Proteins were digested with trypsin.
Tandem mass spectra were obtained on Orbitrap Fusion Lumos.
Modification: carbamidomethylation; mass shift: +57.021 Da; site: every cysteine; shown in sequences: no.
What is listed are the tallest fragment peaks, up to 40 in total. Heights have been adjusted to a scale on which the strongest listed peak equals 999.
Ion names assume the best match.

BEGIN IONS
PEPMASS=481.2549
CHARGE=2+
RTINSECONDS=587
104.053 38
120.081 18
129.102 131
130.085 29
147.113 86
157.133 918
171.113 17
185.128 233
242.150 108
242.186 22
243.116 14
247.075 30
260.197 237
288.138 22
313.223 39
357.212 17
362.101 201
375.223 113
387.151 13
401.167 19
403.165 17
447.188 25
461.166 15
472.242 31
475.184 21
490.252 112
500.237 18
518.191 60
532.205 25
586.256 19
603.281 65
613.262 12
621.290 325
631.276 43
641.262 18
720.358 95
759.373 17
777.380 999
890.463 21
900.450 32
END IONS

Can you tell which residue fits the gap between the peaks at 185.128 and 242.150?
Gap of 57.022 observed, consistent with residue mass 57.021 for glycine (G).

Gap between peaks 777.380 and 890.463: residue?
The spacing of 113.083 matches leucine or isoleucine (L/I), whose residue mass is 113.084.

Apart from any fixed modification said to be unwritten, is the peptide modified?
None to report.

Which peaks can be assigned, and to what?
y1+ +K at 147.113, y2+ +L at 260.197, y3+ +D at 375.223, y4+ +D at 490.252, y5+ +M at 621.290, y6+ +V at 720.358, y7+ +G at 777.380, y8+ +L at 890.463, b2+ +AL at 185.128, b3+ +G at 242.150, y1-H2O+ at 129.102, y1-NH3+ at 130.085, y2-H2O+ at 242.186, y3-H2O+ at 357.212, y4-H2O+ at 472.242, y5-H2O+ at 603.281, y7-H2O+ at 759.373, a2+ at 157.133, int. LG at 171.113, int. MD at 247.075, int. GVM at 288.138, int. MDD at 362.101, int. GVMD at 403.165, int. VMDD at 461.166, int. MDDL at 475.184, imm. M at 104.053

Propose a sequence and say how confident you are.
ALGVMDDLK
Match probability: 0.99

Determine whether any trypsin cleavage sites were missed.
Count: 0.